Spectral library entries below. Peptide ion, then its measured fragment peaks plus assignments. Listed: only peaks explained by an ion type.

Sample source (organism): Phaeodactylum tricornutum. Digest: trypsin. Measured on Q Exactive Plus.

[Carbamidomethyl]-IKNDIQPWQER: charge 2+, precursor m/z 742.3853
143.118 (100) "a1";
1185.564 (57) "y9";
715.351 (39) "y5";
956.493 (19) "y7";
843.411 (15) "y6";
175.119 (14) "y1";
1071.524 (14) "y8";
299.207 (13) "b2";
226.118 (10) "QP internal";
657.331 (10) "y10^2";
1313.655 (10) "y10";
1168.537 (7) "y9-NH3";
698.324 (6) "y5-NH3";
528.278 (4) "b4";
413.250 (4) "b3";
304.161 (3) "y2";
230.077 (3) "ND internal";
825.395 (3) "y6-H2O";
158.093 (3) "y1-NH3"
Chance of being right: 85%